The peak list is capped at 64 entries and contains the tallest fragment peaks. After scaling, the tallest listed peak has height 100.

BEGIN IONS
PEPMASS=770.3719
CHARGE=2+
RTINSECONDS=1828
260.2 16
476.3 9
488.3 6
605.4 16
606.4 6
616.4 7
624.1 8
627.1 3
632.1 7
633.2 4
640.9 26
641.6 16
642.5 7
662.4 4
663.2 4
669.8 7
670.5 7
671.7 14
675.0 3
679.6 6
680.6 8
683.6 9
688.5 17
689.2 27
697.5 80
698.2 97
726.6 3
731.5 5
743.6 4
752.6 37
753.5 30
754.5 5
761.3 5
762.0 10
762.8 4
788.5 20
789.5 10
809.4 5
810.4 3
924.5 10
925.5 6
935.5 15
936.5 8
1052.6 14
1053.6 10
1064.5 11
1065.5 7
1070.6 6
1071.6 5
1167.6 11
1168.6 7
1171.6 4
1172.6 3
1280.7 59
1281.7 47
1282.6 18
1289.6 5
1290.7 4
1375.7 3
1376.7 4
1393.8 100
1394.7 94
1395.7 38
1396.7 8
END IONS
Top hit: HLPQEFGDQDILQ
Est. probability: 0.50
Other contenders: HLPQEFGDQDLLQ (0.50)
Leucine and isoleucine cannot be told apart here.
Peaks accounted for (first sequence): {"260.2": "y2", "488.3": "y4", "616.4": "y5", "731.5": "y6", "788.5": "y7", "935.5": "y8", "1064.5": "y9", "1289.6": "y11", "476.3": "b4", "605.4": "b5", "752.6": "b6", "809.4": "b7", "924.5": "b8", "1052.6": "b9", "1167.6": "b10", "1280.7": "b11", "640.9": "b11^2", "1393.8": "b12", "697.5": "b12^2", "1375.7": "b12-H2O", "1376.7": "b12-NH3", "606.4": "b5 M+1", "789.5": "y7 M+1", "810.4": "b7 M+1", "925.5": "b8 M+1", "936.5": "y8 M+1", "1053.6": "b9 M+1", "1065.5": "y9 M+1", "1168.6": "b10 M+1", "1281.7": "b11 M+1", "1290.7": "y11 M+1", "1394.7": "b12 M+1"}

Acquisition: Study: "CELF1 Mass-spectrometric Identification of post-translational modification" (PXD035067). Source organism: Homo sapiens. Experimental condition: strain: MCF-10A; material: cells, GFP-CELF1 immunoprecipitate gel band; genotype: overexpression of GFP-tagged wild-type CELF1; extract: chymotrypsin digest. enzyme=chymotrypsin. MS/MS on Orbitrap Fusion Lumos, fragmentation by CID. Expect fragment mass errors of up to 0.5 m/z.